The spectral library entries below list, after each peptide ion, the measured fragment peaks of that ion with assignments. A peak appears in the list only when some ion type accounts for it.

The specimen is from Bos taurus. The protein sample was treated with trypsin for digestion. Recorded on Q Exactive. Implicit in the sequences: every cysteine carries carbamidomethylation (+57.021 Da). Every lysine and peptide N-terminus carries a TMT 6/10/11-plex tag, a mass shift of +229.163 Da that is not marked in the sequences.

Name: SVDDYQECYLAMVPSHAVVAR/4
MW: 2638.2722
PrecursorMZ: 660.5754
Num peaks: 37
101.071 10 imm(Q)
102.055 8 imm(E)
104.053 8 imm(M)
110.072 36 imm(H)
133.043 13 imm(C(cam))
136.076 100 imm(Y)
157.134 3 int. LA-CO
175.090 6 int. AM-CO
175.119 9 y1
185.129 6 int. LA
203.085 9 int. AM
230.170 26 tag ion
249.160 6 int. YL-CO
258.108 3 int. QE
277.155 5 int. YL
290.080 3 int. EC
316.169 3 int. LAM
317.202 4 b1
326.698 6 y6++
348.192 5 int. YLA
370.215 2 y7++
393.188 4 int. PSHA
416.272 4 b2
418.740 14 y8++
437.185 3 int. CYL
444.293 3 y4
468.275 3 y9++
515.332 6 y5
531.297 9 b3
646.324 49 b4
739.423 3 y7
781.392 3 a5
809.388 13 b5
836.474 36 y8
935.543 5 y9
937.442 6 b6
1137.622 5 y11
Confidence: 99%

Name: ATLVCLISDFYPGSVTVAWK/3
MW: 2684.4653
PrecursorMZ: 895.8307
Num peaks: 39
120.081 100 imm(F)
133.043 27 imm(C(cam))
136.076 66 imm(Y)
155.081 24 int. PG
159.091 13 imm(W)
173.128 6 int. IS-CO
183.113 7 int. IS-H2O
201.123 10 int. IS
224.103 29 int. PGS-H2O
230.170 60 tag ion
242.113 25 int. PGS
246.127 6 int. CL-CO
274.121 6 int. CL
301.208 6 b1
341.181 11 int. PGSV
376.275 61 y1
402.254 14 b2
442.229 8 int. PGSVT
515.339 33 b3
562.355 67 y2
587.344 12 y9++
614.407 57 b4
633.392 76 y3
732.459 25 y4
746.444 7 a5
774.437 75 b5
833.508 45 y5
887.522 72 b6
932.576 9 y6
1000.605 28 b7
1019.608 6 y7
1076.632 10 y8
1087.638 8 b8
1173.682 63 y9
1202.664 40 b9
1321.742 6 a10
1336.751 5 y10
1349.736 18 b10
1512.799 12 b11
Confidence: 99%

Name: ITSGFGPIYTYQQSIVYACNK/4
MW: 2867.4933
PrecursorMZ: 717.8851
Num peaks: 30
101.072 13 imm(Q)
120.081 58 imm(F)
133.044 10 imm(C(cam))
136.076 100 imm(Y)
155.082 6 int. GP
173.129 7 int. SI-CO
183.150 17 int. PI-CO
201.124 7 int. SI
211.144 4 int. PI
230.171 63 tag ion
237.124 8 int. YT-CO
257.125 5 int. QQ
265.119 6 int. YT
292.129 9 int. YQ
325.678 4 y3++
343.255 9 b1
376.276 42 y1
444.304 4 b2
490.319 21 y2
588.357 19 b4
650.349 26 y3
707.435 7 a5
721.388 21 y4
735.425 16 b5
792.447 46 b6
884.451 20 y5
974.593 5 a8
983.521 10 y6
1002.586 13 b8
1165.644 4 b9
Confidence: 99%